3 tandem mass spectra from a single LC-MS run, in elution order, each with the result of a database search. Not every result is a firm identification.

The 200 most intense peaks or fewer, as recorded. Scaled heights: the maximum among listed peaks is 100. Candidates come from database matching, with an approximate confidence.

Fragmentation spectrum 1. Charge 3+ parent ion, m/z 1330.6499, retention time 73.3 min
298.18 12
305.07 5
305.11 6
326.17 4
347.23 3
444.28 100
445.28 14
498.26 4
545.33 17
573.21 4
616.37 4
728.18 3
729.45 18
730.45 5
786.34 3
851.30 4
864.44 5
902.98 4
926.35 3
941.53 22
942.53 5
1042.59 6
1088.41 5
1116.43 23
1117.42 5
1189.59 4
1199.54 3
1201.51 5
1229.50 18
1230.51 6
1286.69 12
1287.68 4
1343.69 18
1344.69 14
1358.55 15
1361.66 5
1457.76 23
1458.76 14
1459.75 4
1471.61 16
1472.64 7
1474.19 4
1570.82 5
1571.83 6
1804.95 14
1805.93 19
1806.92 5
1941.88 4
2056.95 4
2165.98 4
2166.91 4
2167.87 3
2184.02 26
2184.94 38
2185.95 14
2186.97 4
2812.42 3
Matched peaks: 298.18 -> int PIS; 326.17 -> int PDL; 347.23 -> y3; 444.28 -> y4; 445.28 -> y4 isotope; 498.26 -> int PDLAT; 545.33 -> y5; 573.21 -> b6; 616.37 -> y6; 729.45 -> y7; 730.45 -> y7 isotope; 851.30 -> b8; 902.98 -> y17++; 941.53 -> y9; 942.53 -> y9 isotope; 1042.59 -> y10; 1116.43 -> b10; 1117.42 -> b10 isotope; 1201.51 -> a11; 1229.50 -> b11; 1230.51 -> b11 isotope; 1286.69 -> y12; 1343.69 -> y13; 1344.69 -> y13 isotope; 1358.55 -> b12; 1457.76 -> y14; 1458.76 -> y14 isotope; 1459.75 -> y14 2nd isotope; 1471.61 -> b13; 1570.82 -> y15; 1571.83 -> y15 isotope; 1804.95 -> y17; 1941.88 -> b17; 2165.98 -> b19-H2O; 2166.91 -> b19-NH3
Leading candidate: ADEGAEYDQHIEINLNELEPHINGPFTPDLATPISK via the M+2 peak
Chance of being right: 0.65
Alternative assignments: ADEGAEYDQHIEINLN[Deamidated]ELEPHINGPFTPDLATPISK via the M+1 peak, 0.20; ADEGAEYDQHIEIN[Deamidated]LNELEPHINGPFTPDLATPISK via the M+1 peak, 0.10
Measured neutral mass: 3988.928 Da (M+2 peak)

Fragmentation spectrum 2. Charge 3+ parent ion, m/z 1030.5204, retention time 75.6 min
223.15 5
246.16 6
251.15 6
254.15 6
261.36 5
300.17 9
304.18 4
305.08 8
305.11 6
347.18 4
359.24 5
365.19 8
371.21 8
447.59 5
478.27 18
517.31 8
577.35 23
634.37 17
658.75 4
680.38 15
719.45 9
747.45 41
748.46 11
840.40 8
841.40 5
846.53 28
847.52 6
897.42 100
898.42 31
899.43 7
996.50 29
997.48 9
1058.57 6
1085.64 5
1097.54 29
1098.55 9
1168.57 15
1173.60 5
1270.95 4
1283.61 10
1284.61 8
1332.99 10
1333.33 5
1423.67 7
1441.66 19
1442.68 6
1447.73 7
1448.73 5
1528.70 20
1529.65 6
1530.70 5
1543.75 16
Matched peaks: 223.15 -> a2; 246.16 -> y2; 251.15 -> b2; 347.18 -> b3-H2O; 359.24 -> y3; 365.19 -> b3; 478.27 -> b4; 517.31 -> y5; 577.35 -> b5; 634.37 -> b6; 680.38 -> y6; 719.45 -> a7; 747.45 -> b7; 748.46 -> b7 isotope; 840.40 -> y7; 841.40 -> y7 isotope; 846.53 -> b8; 897.42 -> y8; 898.42 -> y8 isotope; 899.43 -> y8 2nd isotope; 996.50 -> y9; 1085.64 -> b11-H2O; 1097.54 -> y10; 1098.55 -> y10 isotope; 1168.57 -> y11; 1283.61 -> y12; 1284.61 -> y12 isotope; 1423.67 -> y14-H2O; 1441.66 -> y14; 1447.73 -> b14; 1448.73 -> b14 isotope; 1528.70 -> y15
Leading candidate: HLNIVGIVGSIDNDLSGTDATVGC[Carbamidomethyl]YSALAR via the M+1 peak
Chance of being right: 0.90
Alternative assignments: HLNIVGIVGSIDN[Deamidated]DLSGTDATVGC[Carbamidomethyl]YSALAR, 0.10
Mods: carbamidomethylation on C24 | Elemental formula: C131H214N38O46S | Explained intensity: 80% | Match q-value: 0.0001 | Measured neutral mass: 3088.539 Da (M+1 peak) | Residues the ladder does not order: H1-L2, G9-D14, G17-T18, S26-A27, A29-R30

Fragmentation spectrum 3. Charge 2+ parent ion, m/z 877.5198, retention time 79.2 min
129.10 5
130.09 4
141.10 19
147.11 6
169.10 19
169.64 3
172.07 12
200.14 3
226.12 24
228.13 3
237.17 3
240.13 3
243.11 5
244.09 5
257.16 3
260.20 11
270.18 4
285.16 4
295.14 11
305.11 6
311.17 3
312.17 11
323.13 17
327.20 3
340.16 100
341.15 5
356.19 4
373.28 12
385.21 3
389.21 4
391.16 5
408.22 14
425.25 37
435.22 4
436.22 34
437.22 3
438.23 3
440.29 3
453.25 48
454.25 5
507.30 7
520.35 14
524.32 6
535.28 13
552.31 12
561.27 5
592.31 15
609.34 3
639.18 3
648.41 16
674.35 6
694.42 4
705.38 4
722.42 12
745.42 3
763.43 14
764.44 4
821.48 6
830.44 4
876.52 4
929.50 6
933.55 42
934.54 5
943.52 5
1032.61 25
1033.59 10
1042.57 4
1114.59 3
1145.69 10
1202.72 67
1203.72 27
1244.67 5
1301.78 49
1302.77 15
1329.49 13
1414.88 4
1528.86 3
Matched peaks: 129.10 -> y1-H2O; 130.09 -> y1-NH3; 141.10 -> a2; 147.11 -> y1; 169.10 -> b2; 172.07 -> int GN; 226.12 -> b3; 228.13 -> int NI; 243.11 -> int AGN; 244.09 -> int DQ; 260.20 -> y2; 270.18 -> int IVG; 285.16 -> int GNI; 312.17 -> a4; 323.13 -> b4-NH3; 327.20 -> int NIV; 340.16 -> b4; 356.19 -> int AGNI; 373.28 -> y3; 385.21 -> int VGID; 391.16 -> int DQF; 425.25 -> a5; 436.22 -> b5-NH3; 437.22 -> b5-NH3 isotope; 453.25 -> b5; 454.25 -> b5 isotope; 520.35 -> y4; 524.32 -> a6; 535.28 -> b6-NH3; 552.31 -> b6; 592.31 -> b7-NH3; 609.34 -> b7; 648.41 -> y5; 705.38 -> b8-NH3; 722.42 -> b8; 745.42 -> y6-H2O; 763.43 -> y6; 764.44 -> y6 isotope; 821.48 -> b9; 933.55 -> y8; 1032.61 -> y9; 1145.69 -> y10; 1202.72 -> y11; 1203.72 -> y11 isotope; 1301.78 -> y12; 1414.88 -> y13
Leading candidate: PAGNIVGLVGIDQFLLK
Chance of being right: 0.99
Mods: none | Elemental formula: C82H136N20O22 | Mass error: +6.4 ppm | Explained intensity: 82% | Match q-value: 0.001 | Measured neutral mass: 1753.025 Da | Residues the ladder does not order: P1-A2, G10-I11

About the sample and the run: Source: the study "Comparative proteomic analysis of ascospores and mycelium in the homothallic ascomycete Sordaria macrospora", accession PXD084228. This sample is of Sordaria macrospora origin. Experimental condition: genotype: wild type; medium: SWG medium. Digestion enzyme: trypsin. Data were collected with HCD fragmentation on Q Exactive HF.